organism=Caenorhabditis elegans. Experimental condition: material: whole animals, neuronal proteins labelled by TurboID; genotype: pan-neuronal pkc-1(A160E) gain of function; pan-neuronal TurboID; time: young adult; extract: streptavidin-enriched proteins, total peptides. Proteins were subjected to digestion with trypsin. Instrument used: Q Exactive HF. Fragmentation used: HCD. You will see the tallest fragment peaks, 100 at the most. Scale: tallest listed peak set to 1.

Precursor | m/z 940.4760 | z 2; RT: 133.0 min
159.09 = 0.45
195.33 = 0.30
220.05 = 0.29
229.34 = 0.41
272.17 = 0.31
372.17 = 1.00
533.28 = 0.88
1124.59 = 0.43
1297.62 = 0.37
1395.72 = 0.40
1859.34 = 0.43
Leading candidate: GQWIVGDPIYFAPASMK (probable)
Formula: C89H130N20O23S
Calculated monoisotopic mass: 1878.9338 Da
Precursor error: +1.9 ppm
Bond coverage: 4 of 16
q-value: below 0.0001
From protein: JNK-interacting protein (unc-16, P34609)
Taxon: Caenorhabditis elegans
Annotation:
- 372.17: b3+
- 533.28: y5+
- 159.09: imm W
- 1124.59: y10+
- 1395.72: y13+